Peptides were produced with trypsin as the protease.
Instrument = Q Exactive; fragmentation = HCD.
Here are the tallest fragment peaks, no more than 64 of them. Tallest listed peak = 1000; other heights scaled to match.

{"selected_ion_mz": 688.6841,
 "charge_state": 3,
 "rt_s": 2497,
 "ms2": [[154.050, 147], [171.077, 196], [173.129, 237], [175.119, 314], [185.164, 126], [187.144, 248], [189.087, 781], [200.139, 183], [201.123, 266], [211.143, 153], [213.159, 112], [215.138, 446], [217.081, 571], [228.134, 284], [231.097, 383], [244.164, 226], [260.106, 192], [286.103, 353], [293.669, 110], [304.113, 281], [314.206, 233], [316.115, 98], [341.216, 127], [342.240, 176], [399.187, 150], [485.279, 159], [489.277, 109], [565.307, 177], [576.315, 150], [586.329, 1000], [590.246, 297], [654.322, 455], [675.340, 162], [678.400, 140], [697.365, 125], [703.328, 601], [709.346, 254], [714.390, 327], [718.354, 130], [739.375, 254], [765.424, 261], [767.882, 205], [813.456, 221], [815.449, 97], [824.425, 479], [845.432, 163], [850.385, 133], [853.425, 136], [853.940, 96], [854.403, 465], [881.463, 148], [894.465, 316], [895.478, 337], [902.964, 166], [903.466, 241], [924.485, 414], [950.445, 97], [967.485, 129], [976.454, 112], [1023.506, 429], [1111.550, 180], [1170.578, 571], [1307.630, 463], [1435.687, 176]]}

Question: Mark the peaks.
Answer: int SI-28 (173.129), y1 (175.119), int LV-28 (185.164), a2 (189.087), int VQ-28 (200.139), int SI (201.123), int LV (213.159), b2 (217.081), int VQ (228.134), b3-18 (286.103), b3 (304.113), int SIL (314.206), int LVQ (341.216), b4-18 (399.187), y4 (565.307), y10^2 (654.322), y5 (678.400), y11-18^2 (709.346), y11^2 (718.354), y6 (765.424), y12^2 (767.882), y13^2 (824.425), b8 (894.465), y15^2 (924.485), y8 (1023.506), b10 (1170.578), y10 (1307.630), y11 (1435.687)

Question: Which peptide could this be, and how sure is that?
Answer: SESILVQHFEESLNYIR (prob. 99%)

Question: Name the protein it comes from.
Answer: Probable phosphoinositide phosphatase SAC9 (LOC104228812, A0A1U7WZL3, Nicotiana sylvestris), residues 353 to 369; the same sequence is also encoded elsewhere (other genes: 3).

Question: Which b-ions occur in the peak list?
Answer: b2, b3, b8 and b10.

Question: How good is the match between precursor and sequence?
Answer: With a calculated m/z of 688.6847, the error comes to -0.9 ppm.

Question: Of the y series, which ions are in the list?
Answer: y1, y4, y5, y6, y8, y10, y11, y12, y13 and y15.